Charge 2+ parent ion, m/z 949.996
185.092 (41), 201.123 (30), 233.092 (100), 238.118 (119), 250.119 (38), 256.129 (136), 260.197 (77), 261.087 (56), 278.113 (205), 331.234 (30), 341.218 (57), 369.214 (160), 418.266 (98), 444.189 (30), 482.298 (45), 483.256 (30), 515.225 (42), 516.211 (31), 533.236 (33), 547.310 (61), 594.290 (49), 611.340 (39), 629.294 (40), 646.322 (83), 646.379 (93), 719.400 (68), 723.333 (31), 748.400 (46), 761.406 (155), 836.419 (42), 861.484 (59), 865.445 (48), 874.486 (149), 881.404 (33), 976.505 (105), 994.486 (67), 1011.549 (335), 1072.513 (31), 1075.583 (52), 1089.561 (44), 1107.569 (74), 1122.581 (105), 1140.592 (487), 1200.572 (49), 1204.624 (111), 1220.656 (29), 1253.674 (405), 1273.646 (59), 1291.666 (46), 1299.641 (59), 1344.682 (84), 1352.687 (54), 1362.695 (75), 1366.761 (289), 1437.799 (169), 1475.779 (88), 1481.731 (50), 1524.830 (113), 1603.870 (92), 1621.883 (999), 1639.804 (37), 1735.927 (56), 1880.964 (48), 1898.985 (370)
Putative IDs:
1. YNPSALIEHLDVESALK - 99%
Modified residues: none
Molecular formula: C85H135N21O28
Share of listed intensity explained: 78%
Bonds covered: 15 of 16
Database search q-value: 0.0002
Organism: Saccharomyces cerevisiae
Precursor neutral mass: 1897.977 Da
Annotated peaks: 1621.883 y15, 1140.592 y10, 1253.674 y11, 1898.985 precursor, 1011.549 y9, 1366.761 y12, 278.113 b2, 1437.799 y13, 369.214 int PSAL, 761.406 y7, 874.486 y8, 256.129 int PSA, 238.118 int PSA-H2O, 1524.830 y14, 1122.581 y10-H2O, 418.266 y4, 646.379 y6, 1603.870 y15-H2O, 646.322 b6, 260.197 y2, 719.400 y13++, 547.310 y5, 261.087 b2-NH3, 1735.927 y16, 1352.687 b12, 1481.731 b13, 482.298 int PSALI, 515.225 b5-H2O, 185.092 int PS, 629.294 b6-NH3, 611.340 int PSALIE, 250.119 a2, 1639.804 b15, 533.236 b5, 516.211 b5-NH3, 444.189 b4-H2O, 331.234 y3

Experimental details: Sample species: Saccharomyces cerevisiae. Sample conditions: material: affinity pull-down eluate. The digesting enzyme was trypsin. Instrument = Orbitrap Fusion Lumos. Fragment m/z values are singly charged equivalents where a charge could be assigned, and as recorded otherwise.